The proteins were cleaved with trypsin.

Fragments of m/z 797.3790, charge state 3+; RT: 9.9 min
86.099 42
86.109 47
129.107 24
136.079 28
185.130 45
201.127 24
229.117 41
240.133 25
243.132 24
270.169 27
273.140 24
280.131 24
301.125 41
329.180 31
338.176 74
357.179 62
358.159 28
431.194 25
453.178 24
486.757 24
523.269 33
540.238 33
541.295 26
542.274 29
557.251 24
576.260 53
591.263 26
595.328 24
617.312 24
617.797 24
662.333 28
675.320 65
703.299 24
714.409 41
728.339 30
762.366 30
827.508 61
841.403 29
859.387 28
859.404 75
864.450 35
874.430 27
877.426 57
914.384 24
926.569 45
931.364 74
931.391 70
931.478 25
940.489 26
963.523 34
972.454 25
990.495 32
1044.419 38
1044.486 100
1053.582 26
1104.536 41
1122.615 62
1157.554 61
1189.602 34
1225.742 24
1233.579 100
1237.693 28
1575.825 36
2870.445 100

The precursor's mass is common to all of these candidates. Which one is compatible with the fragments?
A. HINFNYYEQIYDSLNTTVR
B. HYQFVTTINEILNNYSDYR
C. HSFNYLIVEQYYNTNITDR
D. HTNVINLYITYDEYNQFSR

B, namely HYQFVTTINEILNNYSDYR. Count the b and y ions that match: 0 for A, 13 for B, 1 for C and 0 for D.

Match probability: 99%
Peak identities: {"immonium L/I": 86.099, "b2": 301.125, "int TIN": 329.180, "y2": 338.176, "b8-H2O 2+": 486.757, "y4": 540.238, "b4": 576.260, "b5": 675.320, "y5": 703.299, "b7-H2O": 859.404, "b7": 877.426, "y7": 931.391, "y16-H2O 2+": 972.454, "b8": 990.495, "y8": 1044.486, "b9": 1104.536, "y9": 1157.554, "b10": 1233.579}